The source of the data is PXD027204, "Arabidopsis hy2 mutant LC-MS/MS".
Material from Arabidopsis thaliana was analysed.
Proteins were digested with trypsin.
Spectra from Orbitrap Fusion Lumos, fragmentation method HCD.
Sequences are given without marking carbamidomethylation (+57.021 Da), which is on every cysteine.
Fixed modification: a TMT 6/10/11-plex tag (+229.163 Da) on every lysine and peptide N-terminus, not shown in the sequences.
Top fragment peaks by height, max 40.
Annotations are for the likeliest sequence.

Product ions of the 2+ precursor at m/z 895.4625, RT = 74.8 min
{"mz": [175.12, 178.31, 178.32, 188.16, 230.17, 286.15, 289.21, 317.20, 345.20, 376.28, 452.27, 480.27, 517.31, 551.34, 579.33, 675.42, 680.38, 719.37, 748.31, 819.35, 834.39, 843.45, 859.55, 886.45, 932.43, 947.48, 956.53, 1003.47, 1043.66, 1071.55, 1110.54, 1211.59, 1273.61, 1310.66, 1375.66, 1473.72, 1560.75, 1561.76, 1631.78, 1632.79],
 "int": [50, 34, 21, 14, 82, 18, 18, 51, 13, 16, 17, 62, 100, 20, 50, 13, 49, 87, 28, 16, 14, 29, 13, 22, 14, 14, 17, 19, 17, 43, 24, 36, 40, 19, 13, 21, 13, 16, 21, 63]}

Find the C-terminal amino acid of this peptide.
The residue is arginine (R).

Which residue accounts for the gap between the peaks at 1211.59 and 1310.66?
A residue mass of 99.07, that of valine (V), matches the observed gap of 99.07.

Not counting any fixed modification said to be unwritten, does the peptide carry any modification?
No reportable modification.

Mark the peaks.
175.12 [y1]; 230.17 [tag ion]; 286.15 [y2-NH3]; 289.21 [a1]; 317.20 [b1]; 452.27 [a2]; 480.27 [b2]; 517.31 [y4]; 551.34 [a3]; 579.33 [b3]; 680.38 [b4]; 719.37 [y6]; 834.39 [y7]; 843.45 [b5]; 886.45 [parent-H2O^2]; 947.48 [y8]; 956.53 [b6]; 1071.55 [b7]; 1110.54 [y9]; 1211.59 [y10]; 1273.61 [b9]; 1310.66 [y11]; 1473.72 [y12]

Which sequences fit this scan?
SYVTYLDSDTLQR
Assignment confidence: high
Alternative assignments: nothing close

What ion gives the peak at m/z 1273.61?
Identity of m/z 1273.61: b9 - the first 9 residues (SYVTYLDSD), charge 1+.

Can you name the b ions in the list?
b1, b2, b3, b4, b5, b6, b7 and b9.

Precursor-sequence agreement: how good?
With a calculated m/z of 895.4621, the error comes to +0.4 ppm.